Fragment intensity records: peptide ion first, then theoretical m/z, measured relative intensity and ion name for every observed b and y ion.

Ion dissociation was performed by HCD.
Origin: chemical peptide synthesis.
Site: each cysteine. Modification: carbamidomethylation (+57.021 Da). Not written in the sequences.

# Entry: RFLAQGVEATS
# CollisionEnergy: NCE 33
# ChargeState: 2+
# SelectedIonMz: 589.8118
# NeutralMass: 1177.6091
|mz|Relative|Ion|
|---|---|---|
|1073.574|3|b(10)+|
|972.526|55|b(9)+|
|901.489|100|b(8)+|
|772.446|66|b(7)+|
|673.378|69|b(6)+|
|616.357|30|b(5)+|
|537.291|9|b(10)++|
|488.298|15|b(4)+|
|486.767|2|b(9)++|
|451.248|16|b(8)++|
|417.261|11|b(3)+|
|407.177|2|y(4)+|
|386.727|25|b(7)++|
|337.193|30|b(6)++|
|308.682|8|b(5)++|
|304.177|3|b(2)+|
|278.135|4|y(3)+|
|207.098|51|y(2)+|
|106.050|9|y(1)+|

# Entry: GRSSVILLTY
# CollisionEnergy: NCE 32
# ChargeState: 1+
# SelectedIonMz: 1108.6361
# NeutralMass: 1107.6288
|mz|Relative|Ion|
|---|---|---|
|1051.615|12|y(9)+|
|927.562|100|b(9)+|
|826.515|94|b(8)+|
|713.430|83|b(7)+|
|622.381|6|y(5)+|
|600.346|64|b(6)+|
|509.297|8|y(4)+|
|487.262|44|b(5)+|
|396.213|7|y(3)+|
|388.194|27|b(4)+|
|301.162|35|b(3)+|
|283.129|27|y(2)+|
|214.130|43|b(2)+|

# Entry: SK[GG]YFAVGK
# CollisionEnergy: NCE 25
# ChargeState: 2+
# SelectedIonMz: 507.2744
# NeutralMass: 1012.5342
|mz|Relative|Ion|
|---|---|---|
|867.436|4|b(7)+|
|810.414|27|b(6)+|
|711.346|8|b(5)+|
|684.372|100|y(6)+|
|640.309|6|b(4)+|
|521.308|21|y(5)+|
|493.241|12|b(3)+|
|463.758|11|y(7)++|
|374.240|15|y(4)+|
|330.177|26|b(2)+|
|303.203|14|y(3)+|
|204.134|43|y(2)+|
|147.113|8|y(1)+|

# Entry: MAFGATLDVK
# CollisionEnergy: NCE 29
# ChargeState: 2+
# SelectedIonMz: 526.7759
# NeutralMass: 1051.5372
|mz|Relative|Ion|
|---|---|---|
|921.504|38|y(9)+|
|850.467|100|y(8)+|
|703.398|80|y(7)+|
|646.377|19|y(6)+|
|575.340|16|y(5)+|
|478.212|1|b(5)+|
|474.292|6|y(4)+|
|461.256|1|y(9)++|
|425.737|23|y(8)++|
|407.175|2|b(4)+|
|361.208|8|y(3)+|
|350.153|10|b(3)+|
|246.181|21|y(2)+|
|203.085|63|b(2)+|
|147.113|6|y(1)+|

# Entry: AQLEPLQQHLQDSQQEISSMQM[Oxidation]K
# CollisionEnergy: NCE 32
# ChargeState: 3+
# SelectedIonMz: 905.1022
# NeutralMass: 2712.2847
|mz|Relative|Ion|
|---|---|---|
|1805.816|2|y(15)+|
|1668.757|2|y(14)+|
|1616.803|1|b(14)+|
|1427.614|3|y(12)+|
|1312.587|4|y(11)+|
|1286.685|3|b(11)+|
|1257.602|7|y(21)++|
|1201.060|2|y(20)++|
|1136.538|27|y(19)++|
|1097.497|4|y(9)+|
|1088.012|2|y(18)++|
|969.438|10|y(8)+|
|967.441|3|y(16)++|
|903.411|3|y(15)++|
|840.395|12|y(7)+|
|808.905|2|b(14)++|
|727.311|24|y(6)+|
|640.279|10|y(5)+|
|553.247|5|y(4)+|
|442.230|9|b(4)+|
|422.207|5|y(3)+|
|313.187|30|b(3)+|
|294.148|11|y(2)+|
|200.103|100|b(2)+|
|147.113|2|y(1)+|

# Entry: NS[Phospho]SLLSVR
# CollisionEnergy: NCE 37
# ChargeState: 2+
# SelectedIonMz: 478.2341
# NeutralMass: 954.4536
|mz|Relative|Ion|
|---|---|---|
|674.420|23|y(6)+|
|587.388|42|y(5)+|
|474.303|100|y(4)+|
|421.213|5|y(7)++|
|361.219|63|y(3)+|
|282.049|5|b(2)+|
|274.187|9|y(2)+|
|175.119|40|y(1)+|

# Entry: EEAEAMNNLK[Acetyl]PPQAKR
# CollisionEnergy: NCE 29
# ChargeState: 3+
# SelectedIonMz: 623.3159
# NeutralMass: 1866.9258
|mz|Relative|Ion|
|---|---|---|
|1093.648|2|y(9)+|
|1002.420|1|b(9)+|
|979.605|3|y(8)+|
|866.521|19|y(7)+|
|805.428|12|y(14)++|
|769.909|8|y(13)++|
|705.388|26|y(12)++|
|696.415|100|y(6)+|
|669.869|18|y(11)++|
|604.349|13|y(10)++|
|599.362|7|y(5)+|
|547.327|6|y(9)++|
|490.306|3|y(8)++|
|433.764|8|y(7)++|
|374.251|2|y(3)+|
|348.711|31|y(6)++|
|330.130|2|b(3)+|
|303.214|1|y(2)+|
|300.185|3|y(5)++|
|259.092|10|b(2)+|
|175.119|5|y(1)+|

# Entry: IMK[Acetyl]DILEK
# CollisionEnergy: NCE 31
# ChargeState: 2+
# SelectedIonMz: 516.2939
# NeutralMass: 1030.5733
|mz|Relative|Ion|
|---|---|---|
|918.496|79|y(7)+|
|787.456|100|y(6)+|
|756.432|1|b(6)+|
|643.348|7|b(5)+|
|617.350|30|y(5)+|
|530.264|15|b(4)+|
|502.324|15|y(4)+|
|459.752|40|y(7)++|
|415.237|7|b(3)+|
|394.232|6|y(6)++|
|389.239|15|y(3)+|
|276.155|10|y(2)+|
|245.132|11|b(2)+|
|147.113|13|y(1)+|

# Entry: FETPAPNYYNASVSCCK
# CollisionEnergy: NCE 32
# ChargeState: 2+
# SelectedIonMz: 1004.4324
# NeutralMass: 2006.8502
|mz|Relative|Ion|
|---|---|---|
|1630.699|22|y(14)+|
|1533.646|15|y(13)+|
|1462.609|100|y(12)+|
|1365.556|17|y(11)+|
|1251.513|38|y(10)+|
|1088.450|56|y(9)+|
|925.387|56|y(8)+|
|866.377|11|y(15)++|
|815.853|16|y(14)++|
|811.344|38|y(7)+|
|767.327|12|y(13)++|
|740.307|55|y(6)+|
|731.808|83|y(12)++|
|653.275|24|y(5)+|
|554.206|72|y(4)+|
|546.256|6|b(5)+|
|467.174|24|y(3)+|
|378.166|26|b(3)+|
|307.143|26|y(2)+|
|277.118|75|b(2)+|
|147.113|6|y(1)+|